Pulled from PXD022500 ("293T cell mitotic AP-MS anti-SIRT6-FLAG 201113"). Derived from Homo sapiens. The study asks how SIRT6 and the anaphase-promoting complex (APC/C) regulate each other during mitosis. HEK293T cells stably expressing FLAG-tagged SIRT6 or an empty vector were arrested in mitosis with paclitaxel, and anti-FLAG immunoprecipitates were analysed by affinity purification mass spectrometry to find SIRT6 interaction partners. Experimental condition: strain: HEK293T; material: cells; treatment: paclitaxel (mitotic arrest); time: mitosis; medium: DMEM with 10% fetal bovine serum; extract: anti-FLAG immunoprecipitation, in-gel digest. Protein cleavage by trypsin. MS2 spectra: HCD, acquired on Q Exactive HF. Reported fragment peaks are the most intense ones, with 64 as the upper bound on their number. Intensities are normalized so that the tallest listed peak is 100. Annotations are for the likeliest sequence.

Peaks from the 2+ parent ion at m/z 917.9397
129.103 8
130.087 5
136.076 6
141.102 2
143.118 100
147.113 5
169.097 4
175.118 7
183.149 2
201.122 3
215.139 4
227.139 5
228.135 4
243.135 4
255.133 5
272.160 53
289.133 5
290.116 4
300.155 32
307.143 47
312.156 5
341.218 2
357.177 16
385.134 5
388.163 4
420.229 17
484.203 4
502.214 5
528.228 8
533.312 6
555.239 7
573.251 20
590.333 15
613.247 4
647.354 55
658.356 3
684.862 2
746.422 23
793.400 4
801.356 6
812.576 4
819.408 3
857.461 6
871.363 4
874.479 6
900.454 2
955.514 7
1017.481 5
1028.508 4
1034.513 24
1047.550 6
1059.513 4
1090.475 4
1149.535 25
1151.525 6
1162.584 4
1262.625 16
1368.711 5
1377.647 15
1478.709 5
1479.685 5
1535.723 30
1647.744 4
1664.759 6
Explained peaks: 147.113 -> y1 | 307.143 -> y2 | 420.229 -> y3 | 533.312 -> y4 | 590.333 -> y5 | 647.354 -> y6 | 746.422 -> y7 | 874.479 -> y8 | 1034.513 -> y9 | 1149.535 -> y10 | 1262.625 -> y11 | 1377.647 -> y12 | 1478.709 -> y13 | 1535.723 -> y14 | 1664.759 -> y15 | 300.155 -> b2 | 357.177 -> b3 | 573.251 -> b5 | 801.356 -> b7 | 129.103 -> y1-H2O | 130.087 -> y1-NH3 | 289.133 -> y2-H2O | 290.116 -> y2-NH3 | 857.461 -> y8-NH3 | 1017.481 -> y9-NH3 | 1647.744 -> y15-NH3 | 555.239 -> b5-H2O | 143.118 -> a1 | 272.160 -> a2 | 228.135 -> internal QV | 341.218 -> internal GGLI | 388.163 -> internal C[+57.0215]QV
Peptide candidates:
  [+57.0215]-LEGTDLDC[+57.0215]QVGGLIC[+57.0215]K 0.80